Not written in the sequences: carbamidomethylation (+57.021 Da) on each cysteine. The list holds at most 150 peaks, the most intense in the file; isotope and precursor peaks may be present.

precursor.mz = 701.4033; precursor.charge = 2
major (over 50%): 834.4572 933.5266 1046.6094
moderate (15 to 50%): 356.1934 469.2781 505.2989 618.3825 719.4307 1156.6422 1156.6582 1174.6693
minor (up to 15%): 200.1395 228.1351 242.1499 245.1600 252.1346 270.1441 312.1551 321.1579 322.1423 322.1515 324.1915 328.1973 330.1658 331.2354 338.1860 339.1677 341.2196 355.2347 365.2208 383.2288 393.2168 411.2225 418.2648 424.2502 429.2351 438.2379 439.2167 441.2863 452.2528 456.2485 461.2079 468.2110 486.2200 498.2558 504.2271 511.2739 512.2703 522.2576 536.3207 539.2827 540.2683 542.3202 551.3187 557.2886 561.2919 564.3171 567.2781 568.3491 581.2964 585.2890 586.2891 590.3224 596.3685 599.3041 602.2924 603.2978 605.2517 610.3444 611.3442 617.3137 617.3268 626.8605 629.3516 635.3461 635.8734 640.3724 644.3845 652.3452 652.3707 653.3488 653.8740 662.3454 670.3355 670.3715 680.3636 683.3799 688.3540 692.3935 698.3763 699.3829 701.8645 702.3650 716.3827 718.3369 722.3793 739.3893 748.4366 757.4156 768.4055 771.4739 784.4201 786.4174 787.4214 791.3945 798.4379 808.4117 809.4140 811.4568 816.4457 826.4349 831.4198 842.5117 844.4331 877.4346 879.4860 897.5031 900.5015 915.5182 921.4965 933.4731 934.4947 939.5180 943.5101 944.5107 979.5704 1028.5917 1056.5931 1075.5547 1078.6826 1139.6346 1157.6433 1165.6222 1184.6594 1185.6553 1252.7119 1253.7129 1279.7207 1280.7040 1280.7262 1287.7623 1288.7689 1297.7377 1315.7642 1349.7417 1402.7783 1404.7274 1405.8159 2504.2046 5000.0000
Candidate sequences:
1) NLQLVDTLSSIAK (confident)
Theoretical neutral mass: 1400.7875 Da; Explained intensity: 61%; Bonds covered: 11 of 12; Measured neutral mass: 1400.792 Da
Fragment annotation:
| m/z | ion |
|---|---|
| 200.1395 | a2 |
| 228.1351 | b2 |
| 242.1499 | int. LQ |
| 312.1551 | int. DTL-H2O |
| 328.1973 | a3 |
| 330.1658 | int. DTL |
| 331.2354 | y3 |
| 338.1860 | b3-H2O |
| 339.1677 | b3-NH3 |
| 341.2196 | int. QLV |
| 355.2347 | int. LQL |
| 356.1934 | b3 |
| 418.2648 | y4 |
| 429.2351 | int. LVDT |
| 441.2863 | a4 |
| 452.2528 | b4-NH3 |
| 456.2485 | int. QLVD |
| 469.2781 | b4 |
| 505.2989 | y5 |
| 551.3187 | b5-NH3 |
| 568.3491 | b5 |
| 618.3825 | y6 |
| 635.8734 | y12-NH3++ |
| 644.3845 | y12++ |
| 683.3799 | b6 |
| 692.3935 | precursor-H2O++ |
| 719.4307 | y7 |
| 784.4201 | b7 |
| 816.4457 | y8-H2O |
| 834.4572 | y8 |
| 879.4860 | b8-H2O |
| 897.5031 | b8 |
| 915.5182 | y9-H2O |
| 933.5266 | y9 |
| 1028.5917 | y10-H2O |
| 1046.6094 | y10 |
| 1156.6582 | y11-H2O |
| 1174.6693 | y11 |
| 1184.6594 | b11 |
| 1185.6553 | b11 13C |
| 1287.7623 | y12 |
| 1288.7689 | y12 13C |

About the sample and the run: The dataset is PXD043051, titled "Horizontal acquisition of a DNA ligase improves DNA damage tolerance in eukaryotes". The sample under study is from Adineta vaga. Conditions of this sample: material: whole animal soluble protein extract. Digested with trypsin. Source instrument: timsTOF Pro.